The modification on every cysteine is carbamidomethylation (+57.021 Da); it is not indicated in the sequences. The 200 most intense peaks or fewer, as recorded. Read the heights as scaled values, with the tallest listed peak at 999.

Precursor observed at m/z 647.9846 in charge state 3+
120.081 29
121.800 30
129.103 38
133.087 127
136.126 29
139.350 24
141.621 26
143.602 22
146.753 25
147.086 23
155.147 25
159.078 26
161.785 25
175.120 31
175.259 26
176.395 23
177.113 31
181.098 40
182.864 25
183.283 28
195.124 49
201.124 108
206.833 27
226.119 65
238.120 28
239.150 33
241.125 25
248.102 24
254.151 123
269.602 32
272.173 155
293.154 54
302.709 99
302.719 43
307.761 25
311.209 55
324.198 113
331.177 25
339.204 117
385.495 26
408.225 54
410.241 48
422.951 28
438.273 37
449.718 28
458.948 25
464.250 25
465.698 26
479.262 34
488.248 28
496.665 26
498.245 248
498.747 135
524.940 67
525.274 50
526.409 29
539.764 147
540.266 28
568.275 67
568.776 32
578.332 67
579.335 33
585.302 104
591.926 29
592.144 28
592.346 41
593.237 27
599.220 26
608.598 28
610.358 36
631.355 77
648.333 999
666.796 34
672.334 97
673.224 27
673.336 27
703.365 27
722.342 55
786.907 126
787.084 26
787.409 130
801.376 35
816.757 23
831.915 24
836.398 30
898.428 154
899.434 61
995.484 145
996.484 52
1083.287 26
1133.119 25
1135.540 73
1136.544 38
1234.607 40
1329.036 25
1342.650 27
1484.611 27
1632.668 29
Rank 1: ASLPAGLVGT[Phospho]PPESPSEPR [almost certain, 99%]
Modifications: phosphorylation on T10
Elemental formula: C81H133N22O31P
Mass error: +3.9 ppm
Taxon: Homo sapiens
Measured neutral mass: 1940.932 Da
Stretches of unproven order: A1-S2, L3-L7, V8-T10, S16-E17
Annotated peaks:
159.078 → b2
175.120 → y1
201.124 → internal SL
226.119 → internal PAG
254.151 → b3-H2O
272.173 → y2
293.154 → y5++
339.204 → internal LPAG
438.273 → internal PAGLV
449.718 → y8++
479.262 → b6-H2O
488.248 → y4
498.245 → y9++
498.747 → y9++ isotope
539.764 → y10-H3PO4++
540.266 → y10-H3PO4++ isotope
568.275 → y5-NH3
585.302 → y5
592.346 → b7-H2O
610.358 → b7
666.796 → y12++
672.334 → y6
673.336 → y6 isotope
786.907 → y16-H3PO4++
787.409 → y16-H3PO4++ isotope
801.376 → y7
898.428 → y8
899.434 → y8 isotope
995.484 → y9
996.484 → y9 isotope
1135.540 → y11-H3PO4
1136.544 → y11-H3PO4 isotope
1234.607 → y12-H3PO4

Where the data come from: Biological source: Homo sapiens. Proteins were digested with trypsin. These are HCD spectra acquired on Q Exactive HF.